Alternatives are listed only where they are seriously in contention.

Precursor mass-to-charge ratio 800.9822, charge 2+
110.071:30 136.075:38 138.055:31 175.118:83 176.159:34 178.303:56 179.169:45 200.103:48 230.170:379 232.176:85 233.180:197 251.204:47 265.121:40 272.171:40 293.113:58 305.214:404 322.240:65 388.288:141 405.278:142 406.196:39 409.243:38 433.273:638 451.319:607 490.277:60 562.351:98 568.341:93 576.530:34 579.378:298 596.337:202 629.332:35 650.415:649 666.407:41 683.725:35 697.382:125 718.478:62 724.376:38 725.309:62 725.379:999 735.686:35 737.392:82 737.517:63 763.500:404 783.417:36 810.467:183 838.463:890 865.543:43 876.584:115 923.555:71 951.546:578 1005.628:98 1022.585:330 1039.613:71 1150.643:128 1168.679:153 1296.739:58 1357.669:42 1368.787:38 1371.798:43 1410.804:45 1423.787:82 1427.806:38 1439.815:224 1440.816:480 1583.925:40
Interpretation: [TMTpro]-QYEIIAQK[TMTpro] (confidence 0.60); [TMTpro]-QYELIAQK[TMTpro] (confidence 0.40)
Fragment ions under the best match: b(3)+ (725.38), b(4)+ (838.46), y(3)+ (650.42), b(1)+ (433.27), y(1)+ (451.32), b(5)+ (951.55), tag ion (305.21), y(4)+ (763.50), b(6)+ (1022.59), y(2)+ (579.38), b(2)+ (596.34), a(4)+ (810.47), y(7)+ (1168.68), a(1)+ (405.28), b(7)+ (1150.64), a(3)+ (697.38), y(5)+ (876.58), y(6)+ (1005.63), y(2)-NH3+ (562.35), a(2)+ (568.34), a(5)+ (923.56), int YE (293.11), int AQ (200.10), int YEI (406.20), Imm-Y (136.08)

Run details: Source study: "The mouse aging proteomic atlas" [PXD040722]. Derived from Mus musculus. Experimental condition: strain: C57BL/6J; genotype: wild type; mixed in run: ages 6, 15, 24 and 30 months. Proteolysis was carried out with trypsin. Instrument = Orbitrap Fusion Lumos.